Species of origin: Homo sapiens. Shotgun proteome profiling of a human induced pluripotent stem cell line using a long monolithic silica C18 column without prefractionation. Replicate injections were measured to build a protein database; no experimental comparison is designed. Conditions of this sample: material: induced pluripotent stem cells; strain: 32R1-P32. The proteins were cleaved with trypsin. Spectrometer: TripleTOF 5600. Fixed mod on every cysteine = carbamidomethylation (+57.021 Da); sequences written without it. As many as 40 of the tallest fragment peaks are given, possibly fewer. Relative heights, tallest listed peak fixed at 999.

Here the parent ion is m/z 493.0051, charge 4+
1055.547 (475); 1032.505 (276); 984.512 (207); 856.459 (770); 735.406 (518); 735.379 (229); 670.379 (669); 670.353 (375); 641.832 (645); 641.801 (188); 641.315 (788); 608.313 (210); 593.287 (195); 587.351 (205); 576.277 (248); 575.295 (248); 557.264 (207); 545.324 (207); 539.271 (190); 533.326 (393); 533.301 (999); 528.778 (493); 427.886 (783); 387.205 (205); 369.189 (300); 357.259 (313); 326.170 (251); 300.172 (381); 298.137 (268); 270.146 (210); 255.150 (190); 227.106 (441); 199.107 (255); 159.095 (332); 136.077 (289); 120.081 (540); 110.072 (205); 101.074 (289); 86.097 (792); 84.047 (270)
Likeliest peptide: WLSTSIPEAQWHSSLAR
Probability: 0.99
Could also be: none
Modified residues: none
Chemical formula: C89H133N25O26
Calculated monoisotopic mass: 1967.9854 Da
Precursor mass error: +3.0 ppm
Backbone bonds with an ion: 9 of 16
Organism: Homo sapiens
Precursor neutral mass: 1967.991 Da
Order not fixed by the main ion series: W1-L2, T4-S5, P7-E8, S13-R17
Marked peaks:
1055.547 (475) y9; 1032.505 (276) ?; 984.512 (207) y8; 856.459 (770) y7; 735.406 (518) ?; 735.379 (229) ?; 670.379 (669) ?; 670.353 (375) y6; 641.832 (645) ?; 641.801 (188) ?; 641.315 (788) y11^2; 608.313 (210) ?; 593.287 (195) ?; 587.351 (205) ?; 576.277 (248) ?; 575.295 (248) b5; 557.264 (207) b5-18; 545.324 (207) ?; 539.271 (190) ?; 533.326 (393) ?; 533.301 (999) y5; 528.778 (493) ?; 427.886 (783) y11^3; 387.205 (205) b3; 369.189 (300) b3-18; 357.259 (313) ?; 326.170 (251) ?; 300.172 (381) b2; 298.137 (268) ?; 270.146 (210) ?; 255.150 (190) ?; 227.106 (441) ?; 199.107 (255) ?; 159.095 (332) immonium W; 136.077 (289) ?; 120.081 (540) ?; 110.072 (205) immonium H; 101.074 (289) ?; 86.097 (792) immonium L/I; 84.047 (270) ?